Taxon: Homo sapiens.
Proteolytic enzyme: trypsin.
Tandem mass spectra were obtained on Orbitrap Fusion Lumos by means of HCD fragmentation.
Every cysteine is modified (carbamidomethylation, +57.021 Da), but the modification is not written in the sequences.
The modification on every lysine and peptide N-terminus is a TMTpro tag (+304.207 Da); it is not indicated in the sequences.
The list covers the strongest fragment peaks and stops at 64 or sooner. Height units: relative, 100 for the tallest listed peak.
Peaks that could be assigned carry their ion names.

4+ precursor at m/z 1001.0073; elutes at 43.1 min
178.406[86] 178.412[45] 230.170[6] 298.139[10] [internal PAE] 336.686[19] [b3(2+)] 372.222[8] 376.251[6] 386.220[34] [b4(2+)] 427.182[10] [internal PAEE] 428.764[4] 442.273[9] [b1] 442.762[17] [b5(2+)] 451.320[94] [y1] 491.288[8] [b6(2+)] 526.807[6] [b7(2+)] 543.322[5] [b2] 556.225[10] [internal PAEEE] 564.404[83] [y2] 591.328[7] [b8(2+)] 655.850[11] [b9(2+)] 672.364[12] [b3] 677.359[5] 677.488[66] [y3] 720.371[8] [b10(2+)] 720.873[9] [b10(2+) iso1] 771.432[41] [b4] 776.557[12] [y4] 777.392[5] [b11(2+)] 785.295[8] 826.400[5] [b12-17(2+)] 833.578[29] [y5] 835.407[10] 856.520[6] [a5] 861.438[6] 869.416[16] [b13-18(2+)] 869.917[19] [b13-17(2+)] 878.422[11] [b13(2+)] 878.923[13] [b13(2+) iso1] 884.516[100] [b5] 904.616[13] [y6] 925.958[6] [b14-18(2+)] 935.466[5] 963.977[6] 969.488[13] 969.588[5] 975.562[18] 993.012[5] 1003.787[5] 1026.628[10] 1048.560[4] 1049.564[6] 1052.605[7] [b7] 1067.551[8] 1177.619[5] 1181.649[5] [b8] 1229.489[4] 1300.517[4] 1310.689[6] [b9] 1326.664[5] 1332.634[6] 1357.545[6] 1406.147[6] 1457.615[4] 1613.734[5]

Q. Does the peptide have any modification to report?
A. Yes, the peptide is modified: oxidation on M25.

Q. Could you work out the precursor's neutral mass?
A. From (m/z − 1.00728) × 4 we get 4000.000 Da.

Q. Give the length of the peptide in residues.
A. Residues: 34.

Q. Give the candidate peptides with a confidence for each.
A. HTEVLPAEEENDSLGADGTHGAGAM(ox)ESAAGVLIK 0.99

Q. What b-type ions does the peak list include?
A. b1, b2, b3, b4, b5, b6, b7, b8, b9, b10, b11 and b13.

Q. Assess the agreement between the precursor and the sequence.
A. Computed m/z 1001.0068, giving +0.5 ppm error.